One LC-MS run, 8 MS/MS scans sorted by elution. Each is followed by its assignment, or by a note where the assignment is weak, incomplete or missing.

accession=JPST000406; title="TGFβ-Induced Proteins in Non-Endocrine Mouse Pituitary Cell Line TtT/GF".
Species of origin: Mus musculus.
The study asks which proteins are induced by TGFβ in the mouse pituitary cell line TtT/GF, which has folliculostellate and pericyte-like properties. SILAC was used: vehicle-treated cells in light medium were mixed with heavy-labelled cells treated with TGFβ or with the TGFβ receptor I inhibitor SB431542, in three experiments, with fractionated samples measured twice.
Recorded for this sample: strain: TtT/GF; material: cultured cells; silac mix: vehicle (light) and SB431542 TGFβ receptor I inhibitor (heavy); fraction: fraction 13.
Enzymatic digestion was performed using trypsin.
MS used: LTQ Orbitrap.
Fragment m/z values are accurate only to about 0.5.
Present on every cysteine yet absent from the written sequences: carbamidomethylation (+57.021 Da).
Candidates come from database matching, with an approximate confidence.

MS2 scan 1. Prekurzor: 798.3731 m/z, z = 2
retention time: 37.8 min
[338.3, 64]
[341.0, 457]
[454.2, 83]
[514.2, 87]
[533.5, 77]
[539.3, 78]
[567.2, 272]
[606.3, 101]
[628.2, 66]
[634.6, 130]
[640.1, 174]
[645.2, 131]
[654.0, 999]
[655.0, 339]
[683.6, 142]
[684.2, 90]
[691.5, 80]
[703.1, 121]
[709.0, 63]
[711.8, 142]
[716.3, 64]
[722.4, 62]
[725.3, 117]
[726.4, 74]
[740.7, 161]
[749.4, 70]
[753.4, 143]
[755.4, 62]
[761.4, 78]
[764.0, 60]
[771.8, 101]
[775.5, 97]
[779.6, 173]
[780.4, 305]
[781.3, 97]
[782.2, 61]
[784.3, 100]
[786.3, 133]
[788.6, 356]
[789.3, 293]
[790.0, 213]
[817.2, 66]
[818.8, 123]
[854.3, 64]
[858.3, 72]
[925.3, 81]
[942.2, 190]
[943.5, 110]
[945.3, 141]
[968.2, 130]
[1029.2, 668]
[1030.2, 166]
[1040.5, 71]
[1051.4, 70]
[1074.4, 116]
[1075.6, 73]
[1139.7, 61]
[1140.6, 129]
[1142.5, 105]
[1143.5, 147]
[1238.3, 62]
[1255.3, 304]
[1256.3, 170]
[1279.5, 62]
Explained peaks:
m/z 341.0: y2 +CR[+6.0201]
m/z 628.2: y5 +TAD
m/z 942.2: y7 +QW
m/z 1029.2: y8 +S
m/z 1142.5: y9 +I
m/z 1279.5: y10 +H
m/z 640.1: y10++
m/z 683.6: y11++ +S
m/z 567.2: b5
m/z 654.0: b6 +S
m/z 782.2: b7 +Q
m/z 968.2: b8 +W
m/z 1255.3: b11 +TAD
m/z 764.0: b7-H2O
m/z 1051.4: b9-H2O
m/z 1238.3: b11-NH3
m/z 789.3: precursor-H2O++
m/z 655.0: b6 isotope
m/z 1030.2: y8 isotope
m/z 1256.3: b11 isotope
Peptide: TQSHISQWTADCR[+6.0201]
Posterior probability: 99%

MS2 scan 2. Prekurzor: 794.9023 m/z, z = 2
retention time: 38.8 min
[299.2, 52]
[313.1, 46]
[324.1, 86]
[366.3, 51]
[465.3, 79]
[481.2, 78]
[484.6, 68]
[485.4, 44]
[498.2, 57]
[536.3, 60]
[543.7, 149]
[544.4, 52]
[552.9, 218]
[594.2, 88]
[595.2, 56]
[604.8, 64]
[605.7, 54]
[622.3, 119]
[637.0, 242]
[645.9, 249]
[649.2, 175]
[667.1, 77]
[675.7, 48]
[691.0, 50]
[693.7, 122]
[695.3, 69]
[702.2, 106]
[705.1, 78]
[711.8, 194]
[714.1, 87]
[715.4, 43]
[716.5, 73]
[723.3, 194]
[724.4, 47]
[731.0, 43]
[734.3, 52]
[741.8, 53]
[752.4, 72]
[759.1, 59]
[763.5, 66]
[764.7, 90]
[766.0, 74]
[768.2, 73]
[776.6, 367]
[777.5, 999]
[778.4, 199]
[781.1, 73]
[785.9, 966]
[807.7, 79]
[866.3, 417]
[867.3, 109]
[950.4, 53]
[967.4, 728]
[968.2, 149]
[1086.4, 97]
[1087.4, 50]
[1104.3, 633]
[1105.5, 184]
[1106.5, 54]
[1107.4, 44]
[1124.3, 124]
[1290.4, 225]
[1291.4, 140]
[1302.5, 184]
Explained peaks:
m/z 465.3: y4
m/z 594.2: y5 +E
m/z 866.3: y8 +GNT
m/z 967.4: y9 +T
m/z 1104.3: y10 +H
m/z 552.9: y10++
m/z 1290.4: y11 +W
m/z 645.9: y11++
m/z 702.2: y12++ +L
m/z 299.2: b3 +NAL
m/z 622.3: b5 +WH
m/z 723.3: b6 +T
m/z 1124.3: b10
m/z 950.4: y9-NH3
m/z 1086.4: y10-H2O
m/z 543.7: y10-H2O++
m/z 705.1: b6-H2O
m/z 785.9: precursor-H2O++
m/z 724.4: b6 isotope
m/z 867.3: y8 isotope
m/z 968.2: y9 isotope
m/z 1105.5: y10 isotope
Peptide: NALWHTGNTEGQVR[+6.0201]
Posterior probability: 99%

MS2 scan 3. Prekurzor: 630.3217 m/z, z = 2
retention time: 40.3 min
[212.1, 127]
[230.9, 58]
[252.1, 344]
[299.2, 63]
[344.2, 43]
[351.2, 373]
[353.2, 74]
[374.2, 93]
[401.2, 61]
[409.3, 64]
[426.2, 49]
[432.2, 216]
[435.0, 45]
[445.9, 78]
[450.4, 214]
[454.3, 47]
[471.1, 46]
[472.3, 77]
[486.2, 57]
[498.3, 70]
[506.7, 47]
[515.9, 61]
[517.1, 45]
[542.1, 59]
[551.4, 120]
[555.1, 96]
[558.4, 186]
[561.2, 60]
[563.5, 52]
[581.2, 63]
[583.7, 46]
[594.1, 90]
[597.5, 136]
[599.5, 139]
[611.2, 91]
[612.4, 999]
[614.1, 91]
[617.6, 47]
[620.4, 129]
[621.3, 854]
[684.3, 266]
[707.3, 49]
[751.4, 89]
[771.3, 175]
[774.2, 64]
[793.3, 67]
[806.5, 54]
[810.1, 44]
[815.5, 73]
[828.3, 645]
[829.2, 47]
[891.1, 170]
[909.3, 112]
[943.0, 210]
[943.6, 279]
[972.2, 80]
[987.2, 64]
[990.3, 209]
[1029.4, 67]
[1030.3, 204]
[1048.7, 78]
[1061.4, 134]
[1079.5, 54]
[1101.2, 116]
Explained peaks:
m/z 252.1: y2 +AR[+6.0201]
m/z 351.2: y3 +V
m/z 450.4: y4 +V
m/z 597.5: y5 +F
m/z 684.3: y6 +S
m/z 771.3: y7 +S
m/z 828.3: y8 +G
m/z 943.6: y9 +D
m/z 1030.3: y10 +S
m/z 515.9: y10++
m/z 551.4: y11++ +A
m/z 432.2: b5
m/z 810.1: b9
m/z 909.3: b10 +V
m/z 1079.5: b12 +VA
m/z 212.1: b3-H2O
m/z 299.2: b4-H2O
m/z 471.1: b6-H2O
m/z 990.3: b11-H2O
m/z 1061.4: b12-H2O
m/z 621.3: precursor-H2O++
m/z 829.2: y8 isotope
Peptide: ASASDGSSFVVAR[+6.0201]
Posterior probability: 99%

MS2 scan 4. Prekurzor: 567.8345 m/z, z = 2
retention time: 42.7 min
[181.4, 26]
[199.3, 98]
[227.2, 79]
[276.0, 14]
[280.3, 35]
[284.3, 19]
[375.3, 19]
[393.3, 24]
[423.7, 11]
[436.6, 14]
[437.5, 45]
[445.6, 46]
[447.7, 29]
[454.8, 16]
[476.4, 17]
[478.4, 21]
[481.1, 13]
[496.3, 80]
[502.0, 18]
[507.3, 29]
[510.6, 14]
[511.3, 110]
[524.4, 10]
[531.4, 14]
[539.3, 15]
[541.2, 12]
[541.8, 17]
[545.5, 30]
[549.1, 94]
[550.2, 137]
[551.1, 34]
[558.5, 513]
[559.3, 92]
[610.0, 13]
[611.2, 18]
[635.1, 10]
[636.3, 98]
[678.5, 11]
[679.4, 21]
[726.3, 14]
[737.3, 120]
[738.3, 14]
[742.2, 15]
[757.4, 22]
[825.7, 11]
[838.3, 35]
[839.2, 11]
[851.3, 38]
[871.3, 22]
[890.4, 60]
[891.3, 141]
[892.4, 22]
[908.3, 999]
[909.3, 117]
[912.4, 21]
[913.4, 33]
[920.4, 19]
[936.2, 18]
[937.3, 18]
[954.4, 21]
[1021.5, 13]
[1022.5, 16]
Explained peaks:
m/z 280.3: y2 +VR[+6.0201]
m/z 393.3: y3 +L
m/z 507.3: y4 +N
m/z 636.3: y5 +E
m/z 737.3: y6 +T
m/z 851.3: y7 +N
m/z 908.3: y8 +G
m/z 511.3: y9++ +I
m/z 227.2: b2 +II
m/z 954.4: b9
m/z 890.4: y8-H2O
m/z 891.3: y8-NH3
m/z 838.3: b8-NH3
m/z 199.3: a2
m/z 558.5: precursor-H2O++
m/z 738.3: y6 isotope
m/z 839.2: b8-NH3 isotope
m/z 892.4: y8-NH3 isotope
m/z 909.3: y8 isotope
Peptide: IIGNTENLVR[+6.0201]
Posterior probability: 99%

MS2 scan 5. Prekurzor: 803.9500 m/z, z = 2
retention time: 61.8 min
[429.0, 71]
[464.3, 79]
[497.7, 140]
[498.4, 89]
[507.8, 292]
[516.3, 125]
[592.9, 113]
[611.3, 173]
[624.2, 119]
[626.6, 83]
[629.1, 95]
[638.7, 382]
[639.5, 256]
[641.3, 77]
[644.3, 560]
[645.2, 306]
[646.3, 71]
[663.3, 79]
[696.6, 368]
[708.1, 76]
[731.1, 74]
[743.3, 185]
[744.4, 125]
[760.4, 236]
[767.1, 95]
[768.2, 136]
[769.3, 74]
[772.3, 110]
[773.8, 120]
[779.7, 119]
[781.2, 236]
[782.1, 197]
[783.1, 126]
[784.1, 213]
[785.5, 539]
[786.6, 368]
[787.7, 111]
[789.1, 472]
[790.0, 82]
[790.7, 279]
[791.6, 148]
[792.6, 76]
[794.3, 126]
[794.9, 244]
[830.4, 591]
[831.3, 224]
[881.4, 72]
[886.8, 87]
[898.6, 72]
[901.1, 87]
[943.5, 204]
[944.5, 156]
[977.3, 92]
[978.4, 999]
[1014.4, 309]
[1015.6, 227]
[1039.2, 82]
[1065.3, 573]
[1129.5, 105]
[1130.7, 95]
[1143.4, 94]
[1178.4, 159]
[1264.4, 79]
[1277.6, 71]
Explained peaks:
m/z 464.3: y4
m/z 624.2: y5 +C
m/z 881.4: y8 +GTV
m/z 978.4: y9 +P
m/z 1065.3: y10 +S
m/z 1178.4: y11 +L
m/z 1277.6: y12 +V
m/z 429.0: b4
m/z 629.1: b6 +LS
m/z 1143.4: b11
m/z 611.3: b6-H2O
m/z 708.1: b7-H2O
m/z 794.9: precursor-H2O++
Peptide: ISEVLSPGTVCPLTK[+6.0201]
Posterior probability: 99%

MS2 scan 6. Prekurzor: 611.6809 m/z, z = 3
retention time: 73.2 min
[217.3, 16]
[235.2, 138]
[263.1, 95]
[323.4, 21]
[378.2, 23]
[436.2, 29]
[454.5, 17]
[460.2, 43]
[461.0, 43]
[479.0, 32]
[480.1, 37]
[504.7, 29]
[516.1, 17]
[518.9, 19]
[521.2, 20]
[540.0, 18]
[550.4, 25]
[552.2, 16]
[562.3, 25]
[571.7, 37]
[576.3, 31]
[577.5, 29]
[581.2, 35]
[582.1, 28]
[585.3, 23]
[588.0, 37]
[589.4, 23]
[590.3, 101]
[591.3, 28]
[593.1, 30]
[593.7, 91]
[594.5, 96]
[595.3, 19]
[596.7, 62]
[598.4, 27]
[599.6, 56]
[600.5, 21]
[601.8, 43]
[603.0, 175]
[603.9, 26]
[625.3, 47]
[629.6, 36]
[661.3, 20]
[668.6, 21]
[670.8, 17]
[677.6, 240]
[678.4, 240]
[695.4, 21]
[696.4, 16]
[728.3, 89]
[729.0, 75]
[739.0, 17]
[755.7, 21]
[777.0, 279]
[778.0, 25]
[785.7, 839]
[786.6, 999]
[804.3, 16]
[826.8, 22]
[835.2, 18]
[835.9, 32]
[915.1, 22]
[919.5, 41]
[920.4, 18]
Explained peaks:
m/z 436.2: y4
m/z 919.5: y9
m/z 629.6: y12++ +FGK[+6.0201]
m/z 677.6: y13++ +P
m/z 728.3: y14++ +T
m/z 785.7: y15++ +D
m/z 263.1: b2 +YV
m/z 378.2: b3 +D
m/z 576.3: b5 +TP
m/z 777.0: y15-H2O++
m/z 235.2: a2
m/z 920.4: y9 isotope
Peptide: YVDTPFGK[+6.0201]PSDALILGK[+6.0201]
Posterior probability: 99%

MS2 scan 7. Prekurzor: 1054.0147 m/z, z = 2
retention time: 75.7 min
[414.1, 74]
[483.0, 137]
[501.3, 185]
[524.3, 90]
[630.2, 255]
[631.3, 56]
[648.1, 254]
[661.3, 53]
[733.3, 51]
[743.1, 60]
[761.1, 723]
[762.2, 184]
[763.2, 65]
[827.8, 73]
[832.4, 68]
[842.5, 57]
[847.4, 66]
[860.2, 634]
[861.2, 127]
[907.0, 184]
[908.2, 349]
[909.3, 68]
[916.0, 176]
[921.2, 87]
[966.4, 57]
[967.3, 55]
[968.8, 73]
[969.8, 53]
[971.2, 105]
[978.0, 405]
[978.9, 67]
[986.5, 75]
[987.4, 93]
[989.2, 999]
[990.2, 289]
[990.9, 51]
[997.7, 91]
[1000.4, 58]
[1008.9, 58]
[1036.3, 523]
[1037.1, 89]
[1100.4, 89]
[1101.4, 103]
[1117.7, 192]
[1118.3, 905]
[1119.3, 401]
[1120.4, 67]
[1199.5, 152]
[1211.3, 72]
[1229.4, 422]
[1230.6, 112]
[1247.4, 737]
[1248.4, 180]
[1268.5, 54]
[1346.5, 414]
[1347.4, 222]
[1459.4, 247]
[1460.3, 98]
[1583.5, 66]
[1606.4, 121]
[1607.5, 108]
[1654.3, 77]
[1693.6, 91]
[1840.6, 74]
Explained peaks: nothing assigned
Peptide: no reliable match

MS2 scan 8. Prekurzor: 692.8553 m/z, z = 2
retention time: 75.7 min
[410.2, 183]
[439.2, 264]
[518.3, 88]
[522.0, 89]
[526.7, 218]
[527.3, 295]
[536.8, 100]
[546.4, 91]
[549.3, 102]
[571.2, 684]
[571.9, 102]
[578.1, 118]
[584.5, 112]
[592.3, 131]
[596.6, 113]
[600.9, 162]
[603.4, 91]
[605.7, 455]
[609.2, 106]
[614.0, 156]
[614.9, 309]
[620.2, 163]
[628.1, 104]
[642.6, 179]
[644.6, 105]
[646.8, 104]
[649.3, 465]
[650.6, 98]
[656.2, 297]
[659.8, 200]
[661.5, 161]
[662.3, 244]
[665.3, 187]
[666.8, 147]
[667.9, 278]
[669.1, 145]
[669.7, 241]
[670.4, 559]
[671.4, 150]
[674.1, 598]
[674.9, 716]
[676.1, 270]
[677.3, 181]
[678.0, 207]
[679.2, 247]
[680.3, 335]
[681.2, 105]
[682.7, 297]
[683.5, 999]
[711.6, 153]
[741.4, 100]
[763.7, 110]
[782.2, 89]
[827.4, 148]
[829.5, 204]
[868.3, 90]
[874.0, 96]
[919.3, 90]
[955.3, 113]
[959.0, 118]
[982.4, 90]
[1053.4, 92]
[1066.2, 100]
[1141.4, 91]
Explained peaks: nothing assigned
Peptide: none found